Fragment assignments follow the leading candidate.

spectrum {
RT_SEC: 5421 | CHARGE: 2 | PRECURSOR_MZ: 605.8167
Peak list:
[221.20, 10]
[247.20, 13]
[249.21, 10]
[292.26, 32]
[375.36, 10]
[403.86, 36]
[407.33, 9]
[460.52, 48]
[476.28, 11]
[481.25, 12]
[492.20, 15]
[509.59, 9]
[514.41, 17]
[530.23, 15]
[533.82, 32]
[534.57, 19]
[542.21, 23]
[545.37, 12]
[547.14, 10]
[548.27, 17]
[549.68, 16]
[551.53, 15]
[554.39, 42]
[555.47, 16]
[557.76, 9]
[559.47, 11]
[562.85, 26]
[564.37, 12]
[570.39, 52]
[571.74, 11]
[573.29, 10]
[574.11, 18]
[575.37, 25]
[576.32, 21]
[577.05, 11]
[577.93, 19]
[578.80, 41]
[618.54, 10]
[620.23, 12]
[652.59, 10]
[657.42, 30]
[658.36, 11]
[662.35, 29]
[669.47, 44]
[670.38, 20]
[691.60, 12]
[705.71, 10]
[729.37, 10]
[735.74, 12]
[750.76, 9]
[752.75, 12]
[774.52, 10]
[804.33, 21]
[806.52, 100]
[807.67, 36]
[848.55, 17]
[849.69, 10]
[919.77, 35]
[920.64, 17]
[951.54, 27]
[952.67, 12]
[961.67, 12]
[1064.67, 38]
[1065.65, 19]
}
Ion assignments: b3 (292.26), y6^2 (403.86), y3 (407.33), y7^2 (460.52), a5 (514.41), y8^2 (533.82), y4 (554.39), y4 isotope (555.47), b6 (657.42), b6 isotope (658.36), y5 (669.47), y5 isotope (670.38), y6 (806.52), y6 isotope (807.67), y7 (919.77), y7 isotope (920.64), b8 (951.54), b8 isotope (952.67), b9 (1064.67), b9 isotope (1065.65)
Match: SGFLHDFFIK
ID confidence: 99%
Mods: none
Calculated mass: 1209.6182 Da
Bonds covered: 8 of 9
Organism: Gallus gallus
Residues whose order the peaks leave open: S1-G2

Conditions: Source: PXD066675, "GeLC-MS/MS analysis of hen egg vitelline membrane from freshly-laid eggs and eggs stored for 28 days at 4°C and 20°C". The biological material was derived from Gallus gallus. The proteins had been digested by trypsin. The data come from LTQ Orbitrap Velos. Expect fragment mass errors of up to 0.5 m/z.